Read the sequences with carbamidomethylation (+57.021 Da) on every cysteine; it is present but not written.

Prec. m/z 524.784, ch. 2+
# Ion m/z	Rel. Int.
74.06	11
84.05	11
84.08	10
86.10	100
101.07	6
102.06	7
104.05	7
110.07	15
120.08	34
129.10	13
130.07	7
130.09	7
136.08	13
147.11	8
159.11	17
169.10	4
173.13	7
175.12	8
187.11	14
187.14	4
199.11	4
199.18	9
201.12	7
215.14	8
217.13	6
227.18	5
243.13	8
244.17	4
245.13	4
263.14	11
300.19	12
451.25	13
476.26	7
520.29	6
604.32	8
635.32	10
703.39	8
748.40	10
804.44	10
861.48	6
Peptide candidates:
1) FPTVQGLMR 99%
Calculated monoisotopic mass: 1047.5535 Da
Share of listed intensity explained: 55%
Backbone bonds with an ion: 6 of 8
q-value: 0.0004
Protein match: glutamate--tRNA ligase (GL50803_0086681, A8BEZ0)
Residues: 442-450
Protein's organism: Giardia intestinalis
Measured neutral mass: 1047.553 Da
Stretches of unproven order: G6-M8
Assigned peaks: immonium T at 74.06, immonium Q-NH3 at 84.05, immonium L/I at 86.10, immonium Q at 101.07, immonium M at 104.05, immonium F at 120.08, int(TV-CO) at 173.13, y(1) at 175.12, int(PT) at 199.11, int(TV) at 201.12, a(2) at 217.13, b(2) at 245.13, y(8)++ at 451.25, y(4) at 476.26, y(5) at 604.32, y(6) at 703.39, y(7) at 804.44
Probable second peptide in the scan: SVILDFTPR/2 at m/z 524.30, with b(2) at 187.11, b(3) at 300.19, y(4) at 520.29, y(5) at 635.32, y(6) at 748.40, y(7) at 861.48

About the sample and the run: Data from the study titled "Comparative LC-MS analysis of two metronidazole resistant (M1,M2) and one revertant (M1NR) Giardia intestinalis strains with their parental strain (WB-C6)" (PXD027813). Sample source (organism): Giardia lamblia ATCC 50803. Experimental condition: material: trophozoite cells; medium: TYI-S-33; strain: WB-C6; genotype: parental, metronidazole sensitive. Cleavage enzyme: trypsin. MS/MS on Q Exactive Plus, fragmentation by HCD.